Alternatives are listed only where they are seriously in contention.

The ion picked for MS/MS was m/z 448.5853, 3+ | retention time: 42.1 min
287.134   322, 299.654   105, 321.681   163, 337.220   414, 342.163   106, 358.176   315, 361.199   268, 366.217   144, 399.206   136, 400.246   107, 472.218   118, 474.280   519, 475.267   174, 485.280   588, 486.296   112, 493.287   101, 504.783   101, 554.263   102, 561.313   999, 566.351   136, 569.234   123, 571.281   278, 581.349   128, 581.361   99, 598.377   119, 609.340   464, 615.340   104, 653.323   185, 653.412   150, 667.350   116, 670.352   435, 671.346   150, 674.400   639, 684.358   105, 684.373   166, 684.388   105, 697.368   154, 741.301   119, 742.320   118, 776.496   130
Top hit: VNKNDVLSIWR
Confidence in the match: 99%
Monoisotopic mass: 1342.7357 Da
Precursor error: -1.2 ppm
Cleavages seen: 5 of 10
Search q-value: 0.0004
Observed mass: 1342.734 Da
Order not fixed by the main ion series: V1-D5, W10-R11
Fragment assignments:
287.134   322 unknown, 299.654   105 unknown, 321.681   163 unknown, 337.220   414 unknown, 342.163   106 unknown, 358.176   315 unknown, 361.199   268 y2, 366.217   144 unknown, 399.206   136 unknown, 400.246   107 unknown, 472.218   118 int(NKND), 474.280   519 y3, 475.267   174 unknown, 485.280   588 unknown, 486.296   112 unknown, 493.287   101 unknown, 504.783   101 unknown, 554.263   102 b5-NH3, 561.313   999 y4, 566.351   136 unknown, 569.234   123 unknown, 571.281   278 b5, 581.349   128 unknown, 581.361   99 unknown, 598.377   119 unknown, 609.340   464 unknown, 615.340   104 unknown, 653.323   185 b6-NH3, 653.412   150 unknown, 667.350   116 unknown, 670.352   435 b6, 671.346   150 unknown, 674.400   639 y5, 684.358   105 unknown, 684.373   166 unknown, 684.388   105 unknown, 697.368   154 unknown, 741.301   119 unknown, 742.320   118 unknown, 776.496   130 unknown

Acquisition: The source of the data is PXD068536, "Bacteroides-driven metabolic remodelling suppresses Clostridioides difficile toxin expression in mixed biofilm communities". Sampled organism(s): Phocaeicola dorei CL02T00C15. Experimental condition: strain: CL02T00C15; medium: SAB+ broth. Proteins were proteolysed with trypsin. The instrument in this experiment was timsTOF Pro.